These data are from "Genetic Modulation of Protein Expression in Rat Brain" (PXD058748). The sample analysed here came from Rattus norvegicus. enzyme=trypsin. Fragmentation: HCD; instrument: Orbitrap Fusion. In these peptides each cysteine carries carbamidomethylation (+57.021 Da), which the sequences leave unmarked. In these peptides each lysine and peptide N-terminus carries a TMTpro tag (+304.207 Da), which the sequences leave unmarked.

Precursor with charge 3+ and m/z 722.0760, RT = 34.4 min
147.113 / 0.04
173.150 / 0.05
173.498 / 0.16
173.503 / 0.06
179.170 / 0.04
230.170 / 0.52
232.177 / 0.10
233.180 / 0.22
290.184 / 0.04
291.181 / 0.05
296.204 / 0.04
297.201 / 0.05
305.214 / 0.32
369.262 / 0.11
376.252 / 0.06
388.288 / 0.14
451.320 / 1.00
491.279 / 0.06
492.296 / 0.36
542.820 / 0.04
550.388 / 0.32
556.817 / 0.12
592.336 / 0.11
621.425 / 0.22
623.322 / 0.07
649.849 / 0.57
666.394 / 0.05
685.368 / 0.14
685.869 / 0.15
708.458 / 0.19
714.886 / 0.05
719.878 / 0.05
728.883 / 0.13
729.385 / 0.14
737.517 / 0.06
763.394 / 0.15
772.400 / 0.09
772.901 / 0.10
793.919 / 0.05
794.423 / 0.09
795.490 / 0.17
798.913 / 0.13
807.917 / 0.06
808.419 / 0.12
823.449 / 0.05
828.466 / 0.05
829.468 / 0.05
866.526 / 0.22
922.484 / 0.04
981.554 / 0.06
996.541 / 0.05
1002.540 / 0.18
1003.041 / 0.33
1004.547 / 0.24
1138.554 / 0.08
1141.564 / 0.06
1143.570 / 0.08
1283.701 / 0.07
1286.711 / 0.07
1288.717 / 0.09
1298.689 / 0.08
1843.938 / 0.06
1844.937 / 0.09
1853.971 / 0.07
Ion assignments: 451.32: y(1) | 550.39: y(2) | 621.43: y(3) | 708.46: y(4) | 795.49: y(5) | 866.53: y(6) | 981.55: y(7) | 491.28: y(7)^2 | 737.52: b(1) | 369.26: b(1)^2 | 492.30: b(3)^2 | 556.82: b(4)^2 | 592.34: b(5)^2 | 1298.69: b(6) | 649.85: b(6)^2 | 685.37: b(7)^2 | 728.88: b(8)^2 | 772.40: b(9)^2 | 807.92: b(10)^2 | 719.88: b(8)-18^2 | 763.39: b(9)-18^2 | 798.91: b(10)-18^2 | 305.21: tag ion | 685.87: b(7)^2 isotope | 729.39: b(8)^2 isotope | 772.90: b(9)^2 isotope
Best match: KMDEADASSAVK 99%
PTMs: only the fixed ones
Formula: C74[13C]21H161N17[15N]6O30S
Precursor mass error: +1.6 ppm
Share of listed intensity explained: 58%
Backbone bonds with an ion: 10 of 11
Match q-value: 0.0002
From protein: TAR DNA-binding protein 43 (Tardbp, A0A8I6GLU8)
Residues: 84-95
Species: Rattus norvegicus
Measured neutral mass: 2163.206 Da
Order taken from the database: M2-D3